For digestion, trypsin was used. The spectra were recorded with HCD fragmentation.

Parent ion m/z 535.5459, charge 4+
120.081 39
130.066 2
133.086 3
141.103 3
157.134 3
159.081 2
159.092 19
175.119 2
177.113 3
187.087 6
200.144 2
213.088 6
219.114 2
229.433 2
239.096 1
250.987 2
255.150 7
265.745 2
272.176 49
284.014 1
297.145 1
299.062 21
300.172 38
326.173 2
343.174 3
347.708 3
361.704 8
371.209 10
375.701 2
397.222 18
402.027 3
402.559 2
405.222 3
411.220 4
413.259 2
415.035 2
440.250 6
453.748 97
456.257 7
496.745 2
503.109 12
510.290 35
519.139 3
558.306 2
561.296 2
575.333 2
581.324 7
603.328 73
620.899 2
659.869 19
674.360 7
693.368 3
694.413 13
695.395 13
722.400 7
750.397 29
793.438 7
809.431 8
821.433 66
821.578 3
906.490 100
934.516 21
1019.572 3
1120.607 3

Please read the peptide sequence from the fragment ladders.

At charge 4+, a precursor m/z of 535.5459 gives a neutral mass of 2138.154 Da.

y ions: C-terminus first, starting mass water plus a proton (19.018):
y1 175.119: +156.101 = R
y(n) 581.324: +406.205 = a stretch of undetermined residues
y(n) 694.413: +113.089 = L/I
y(n) 809.431: +115.018 = D
y(n) 906.490: +97.059 = P
y(n) 1019.572: +113.082 = L/I
Remaining mass between the last y ion and MH+: 1119.59 = a stretch of undetermined residues

b ladder from the N-terminus, baseline proton = 1.007:
b(n) 343.174: +342.167 = possibly R + W
b(n) 456.257: +113.083 = L/I
b(n) 603.328: +147.071 = F
b(n) 750.397: +147.069 = F
b(n) 821.433: +71.036 = A
b(n) 934.516: +113.083 = L/I
b(n) 1120.607: +186.091 = W

Partial sequence: {342.167}LFFALWLPDL{406.205}R. L = Leu or Ile.

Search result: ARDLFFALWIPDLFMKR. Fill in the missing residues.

342.167: ARD, 342.165 by calculation
406.205: FMK, 406.204 by calculation
Peptide mass: 2138.150 Da (calculated).

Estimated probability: 0.99
Explained peaks: 906.490 is y7 | 453.748 is y7++ | 603.328 is b5 | 821.433 is b7 | 272.176 is internal LW-CO | 120.081 is Imm-F | 300.172 is internal LW | 510.290 is y8++ | 750.397 is b6 | 934.516 is b8 | 159.092 is Imm-W | 659.869 is y10++ | 397.222 is internal WIP | 695.395 is y11++ | 694.413 is y5 | 371.209 is internal ALW | 809.431 is y6 | 722.400 is a6 | 581.324 is y4 | 793.438 is a7 | 456.257 is b4 | 213.088 is internal PD | 440.250 is y10+++ | 411.220 is b7++ | 347.708 is y5++ | 405.222 is y6++ | 1019.572 is y8 | 1120.607 is b9 | 343.174 is b3 | 402.559 is y9+++ | 575.333 is a5 | 219.114 is internal FA | 375.701 is b6++ | 326.173 is internal IPD | 175.119 is y1 | 413.259 is internal LWI